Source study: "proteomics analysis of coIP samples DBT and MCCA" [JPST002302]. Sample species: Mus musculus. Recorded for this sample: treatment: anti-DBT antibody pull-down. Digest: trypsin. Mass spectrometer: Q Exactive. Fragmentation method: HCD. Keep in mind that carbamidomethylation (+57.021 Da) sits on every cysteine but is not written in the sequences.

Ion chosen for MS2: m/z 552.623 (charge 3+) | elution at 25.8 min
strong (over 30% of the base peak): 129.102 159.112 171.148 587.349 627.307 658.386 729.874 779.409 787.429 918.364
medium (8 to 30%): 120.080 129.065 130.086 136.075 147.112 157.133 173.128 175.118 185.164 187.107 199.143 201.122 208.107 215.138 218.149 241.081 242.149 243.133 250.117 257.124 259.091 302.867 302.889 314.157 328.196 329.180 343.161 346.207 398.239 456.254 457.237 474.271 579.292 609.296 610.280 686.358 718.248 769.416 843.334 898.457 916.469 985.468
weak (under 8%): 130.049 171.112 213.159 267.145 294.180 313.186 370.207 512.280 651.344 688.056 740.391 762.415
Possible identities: {"(+42.01)-NKLNDLEEALQQAK": "85%", "NK(+42.01)LNDLEEALQQAK": "10%"}
Elemental formula: C70H118N20O26 | Cleavages seen: 11 of 13 | Species: Homo sapiens | Precursor neutral mass: 1654.847 Da
Fragment annotation (top candidate): 627.307 is b5, 658.386 is y6, 587.349 is y5, 787.429 is y7, 129.102 is y1-H2O, 457.237 is y4-NH3, 456.254 is y4-H2O, 916.469 is y8, 346.207 is y3, 329.180 is y3-NH3, 147.112 is y1, 609.296 is b5-H2O, 130.086 is y1-NH3, 201.122 is y2-NH3, 343.161 is internal-LND, 218.149 is y2, 243.133 is internal-LE, 328.196 is y3-H2O, 242.149 is internal-LQ, 610.280 is b5-NH3, 215.138 is internal-LE-CO, 398.239 is b3, 898.457 is y8-H2O, 769.416 is y7-H2O, 241.081 is internal-EE-H2O, 129.065 is a1, 314.157 is b5++, 259.091 is internal-EE, 257.124 is internal-QQ, 686.358 is y12++, 512.280 is b4, 740.391 is b6, 267.145 is b2-H2O, 294.180 is y5++, 370.207 is internal-LQQ, 313.186 is internal-ALQ